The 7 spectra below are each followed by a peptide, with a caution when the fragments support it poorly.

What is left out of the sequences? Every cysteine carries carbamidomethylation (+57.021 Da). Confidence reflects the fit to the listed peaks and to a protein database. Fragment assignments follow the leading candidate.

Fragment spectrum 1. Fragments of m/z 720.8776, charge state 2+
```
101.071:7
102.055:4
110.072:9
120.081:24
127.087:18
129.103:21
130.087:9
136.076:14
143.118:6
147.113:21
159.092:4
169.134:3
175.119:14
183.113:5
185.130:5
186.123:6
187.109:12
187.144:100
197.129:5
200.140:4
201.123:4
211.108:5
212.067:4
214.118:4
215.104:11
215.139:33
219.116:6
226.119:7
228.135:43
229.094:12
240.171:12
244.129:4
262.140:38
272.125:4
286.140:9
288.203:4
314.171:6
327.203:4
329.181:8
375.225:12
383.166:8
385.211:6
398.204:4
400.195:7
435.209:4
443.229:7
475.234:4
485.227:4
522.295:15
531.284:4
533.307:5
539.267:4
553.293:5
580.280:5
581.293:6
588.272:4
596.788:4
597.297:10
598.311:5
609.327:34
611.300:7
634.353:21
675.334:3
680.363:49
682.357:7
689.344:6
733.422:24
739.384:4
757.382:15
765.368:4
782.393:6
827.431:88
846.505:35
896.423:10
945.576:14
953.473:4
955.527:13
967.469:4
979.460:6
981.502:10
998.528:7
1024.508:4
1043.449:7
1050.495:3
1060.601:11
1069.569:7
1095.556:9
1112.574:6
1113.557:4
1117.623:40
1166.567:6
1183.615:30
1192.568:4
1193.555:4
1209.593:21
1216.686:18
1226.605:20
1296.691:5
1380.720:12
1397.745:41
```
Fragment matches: -
Best hit: no peptide assigned

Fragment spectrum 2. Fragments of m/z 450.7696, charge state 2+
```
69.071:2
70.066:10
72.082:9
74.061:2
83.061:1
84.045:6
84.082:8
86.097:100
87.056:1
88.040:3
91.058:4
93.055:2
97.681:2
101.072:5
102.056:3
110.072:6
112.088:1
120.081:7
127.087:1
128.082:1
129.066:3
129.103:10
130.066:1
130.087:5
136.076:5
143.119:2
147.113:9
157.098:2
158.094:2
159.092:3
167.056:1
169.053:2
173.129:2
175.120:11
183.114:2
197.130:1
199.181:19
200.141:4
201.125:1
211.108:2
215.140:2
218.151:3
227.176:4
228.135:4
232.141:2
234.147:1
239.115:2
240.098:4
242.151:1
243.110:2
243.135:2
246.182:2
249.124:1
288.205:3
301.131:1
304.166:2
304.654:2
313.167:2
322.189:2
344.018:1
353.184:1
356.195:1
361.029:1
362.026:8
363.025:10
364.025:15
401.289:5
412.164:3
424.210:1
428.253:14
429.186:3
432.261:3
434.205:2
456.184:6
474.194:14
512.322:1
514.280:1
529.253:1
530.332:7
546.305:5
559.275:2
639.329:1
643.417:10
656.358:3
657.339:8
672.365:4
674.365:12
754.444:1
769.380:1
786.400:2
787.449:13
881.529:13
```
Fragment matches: 147.113 -> y1 | 246.182 -> y2 | 432.261 -> y3 | 546.305 -> y4 | 674.365 -> y5 | 787.449 -> y6 | 227.176 -> b2 | 129.103 -> y1-H2O | 130.087 -> y1-NH3 | 657.339 -> y5-NH3 | 199.181 -> a2 | 242.151 -> int LQ | 243.110 -> int QN | 301.131 -> int NW | 356.195 -> int LQN | 429.186 -> int QNW | 72.082 -> imm(V) | 84.045 -> imm(Q-NH3) | 84.082 -> imm(K-NH3) | 86.097 -> imm(L/I) | 87.056 -> imm(N) | 101.072 -> imm(Q) | 159.092 -> imm(W)
Best hit: ILQNWVK, probability 0.60 / LLQNWVK, probability 0.35
The sequence fits with Ile and with Leu.

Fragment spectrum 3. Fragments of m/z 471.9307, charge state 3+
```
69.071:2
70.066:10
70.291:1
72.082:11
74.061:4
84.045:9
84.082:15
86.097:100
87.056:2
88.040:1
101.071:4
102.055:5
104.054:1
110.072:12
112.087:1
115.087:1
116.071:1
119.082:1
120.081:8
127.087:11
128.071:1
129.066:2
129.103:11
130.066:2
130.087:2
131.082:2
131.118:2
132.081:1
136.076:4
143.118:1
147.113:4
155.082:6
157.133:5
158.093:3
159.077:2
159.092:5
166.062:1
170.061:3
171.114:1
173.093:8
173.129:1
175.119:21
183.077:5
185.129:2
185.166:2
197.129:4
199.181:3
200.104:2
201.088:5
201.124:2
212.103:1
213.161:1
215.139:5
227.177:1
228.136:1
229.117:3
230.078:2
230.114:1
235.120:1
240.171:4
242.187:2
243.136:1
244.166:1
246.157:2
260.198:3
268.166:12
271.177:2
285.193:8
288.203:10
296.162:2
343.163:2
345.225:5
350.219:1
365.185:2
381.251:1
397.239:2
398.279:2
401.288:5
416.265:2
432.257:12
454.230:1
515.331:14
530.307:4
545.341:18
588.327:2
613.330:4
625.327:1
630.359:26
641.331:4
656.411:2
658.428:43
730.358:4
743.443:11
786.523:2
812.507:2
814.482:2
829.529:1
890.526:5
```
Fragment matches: -
Best hit: unassigned

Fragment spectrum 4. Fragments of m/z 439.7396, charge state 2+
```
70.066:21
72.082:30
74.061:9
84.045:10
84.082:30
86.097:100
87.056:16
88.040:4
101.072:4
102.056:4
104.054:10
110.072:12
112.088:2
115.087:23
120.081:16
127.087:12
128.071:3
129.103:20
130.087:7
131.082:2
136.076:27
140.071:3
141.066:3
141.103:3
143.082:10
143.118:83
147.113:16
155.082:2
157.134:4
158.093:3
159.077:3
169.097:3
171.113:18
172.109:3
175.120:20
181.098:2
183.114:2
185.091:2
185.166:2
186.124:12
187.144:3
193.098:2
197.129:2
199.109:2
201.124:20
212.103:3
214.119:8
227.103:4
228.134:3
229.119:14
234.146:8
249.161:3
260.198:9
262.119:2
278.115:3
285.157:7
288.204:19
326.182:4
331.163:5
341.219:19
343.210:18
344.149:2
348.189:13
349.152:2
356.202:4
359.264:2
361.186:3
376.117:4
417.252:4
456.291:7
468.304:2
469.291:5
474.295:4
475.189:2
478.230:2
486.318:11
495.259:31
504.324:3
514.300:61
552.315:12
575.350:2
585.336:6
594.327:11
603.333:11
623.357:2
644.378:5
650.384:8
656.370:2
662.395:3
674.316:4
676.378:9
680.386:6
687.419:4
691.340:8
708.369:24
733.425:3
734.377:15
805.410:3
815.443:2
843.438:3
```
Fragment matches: 147.113 -> y1 | 234.146 -> y2 | 348.189 -> y3 | 495.259 -> y4 | 594.327 -> y5 | 708.369 -> y6 | 171.113 -> b2 | 285.157 -> b3 | 129.103 -> y1-H2O | 130.087 -> y1-NH3 | 331.163 -> y3-NH3 | 478.230 -> y4-NH3 | 691.340 -> y6-NH3 | 143.118 -> a2 | 349.152 -> int FNS | 361.186 -> int NVF | 72.082 -> imm(V) | 84.082 -> imm(K-NH3) | 86.097 -> imm(L/I) | 87.056 -> imm(N) | 120.081 -> imm(F)
Best hit: GLNVFNSK, probability 0.95
Calculated mass: 877.4658 Da

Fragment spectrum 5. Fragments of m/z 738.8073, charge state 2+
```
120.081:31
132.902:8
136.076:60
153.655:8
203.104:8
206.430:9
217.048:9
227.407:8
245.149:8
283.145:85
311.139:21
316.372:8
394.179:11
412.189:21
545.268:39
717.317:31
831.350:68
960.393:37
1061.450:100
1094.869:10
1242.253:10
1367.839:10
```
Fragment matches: -
Best hit: unassigned

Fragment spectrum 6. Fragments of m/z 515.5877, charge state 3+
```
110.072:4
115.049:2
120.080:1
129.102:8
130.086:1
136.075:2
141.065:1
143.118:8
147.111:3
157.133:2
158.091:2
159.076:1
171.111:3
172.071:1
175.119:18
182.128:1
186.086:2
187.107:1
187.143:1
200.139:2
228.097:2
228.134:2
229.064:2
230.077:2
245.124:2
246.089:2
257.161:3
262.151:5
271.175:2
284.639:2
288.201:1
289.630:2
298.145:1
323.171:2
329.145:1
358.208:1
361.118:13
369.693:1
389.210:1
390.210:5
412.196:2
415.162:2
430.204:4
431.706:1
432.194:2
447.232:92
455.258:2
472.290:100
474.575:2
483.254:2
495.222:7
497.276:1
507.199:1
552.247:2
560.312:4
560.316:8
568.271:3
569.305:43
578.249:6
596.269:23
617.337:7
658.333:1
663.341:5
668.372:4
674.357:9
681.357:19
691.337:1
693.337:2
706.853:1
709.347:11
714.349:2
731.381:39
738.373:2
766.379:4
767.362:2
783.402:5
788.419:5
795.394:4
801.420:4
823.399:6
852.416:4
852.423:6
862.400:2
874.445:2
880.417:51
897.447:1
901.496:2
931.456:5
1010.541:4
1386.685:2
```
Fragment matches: -
Best hit: unknown

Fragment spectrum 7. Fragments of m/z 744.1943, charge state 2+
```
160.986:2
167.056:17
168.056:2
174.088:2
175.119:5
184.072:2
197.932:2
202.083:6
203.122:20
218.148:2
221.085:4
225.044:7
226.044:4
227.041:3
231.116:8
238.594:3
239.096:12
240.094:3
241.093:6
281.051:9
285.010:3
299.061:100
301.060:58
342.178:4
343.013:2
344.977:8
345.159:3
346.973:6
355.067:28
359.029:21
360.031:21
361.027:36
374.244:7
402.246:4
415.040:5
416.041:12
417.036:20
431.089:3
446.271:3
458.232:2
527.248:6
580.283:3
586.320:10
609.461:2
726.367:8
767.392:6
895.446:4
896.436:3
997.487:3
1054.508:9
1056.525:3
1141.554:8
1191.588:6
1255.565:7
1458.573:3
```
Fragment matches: -
Best hit: no confident match

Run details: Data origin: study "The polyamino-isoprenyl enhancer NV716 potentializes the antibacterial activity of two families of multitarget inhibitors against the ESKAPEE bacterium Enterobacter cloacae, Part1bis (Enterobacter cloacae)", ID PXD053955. The sample was sourced from Enterobacter cloacae. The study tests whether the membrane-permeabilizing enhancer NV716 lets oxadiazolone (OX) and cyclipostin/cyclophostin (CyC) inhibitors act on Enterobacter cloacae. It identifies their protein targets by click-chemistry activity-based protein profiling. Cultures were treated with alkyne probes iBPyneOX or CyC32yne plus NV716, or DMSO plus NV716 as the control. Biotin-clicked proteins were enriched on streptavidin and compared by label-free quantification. Enzyme: trypsin. Spectra were acquired on Q Exactive Plus. Where isotope peaks gave a fragment's charge, it was converted to its singly charged m/z.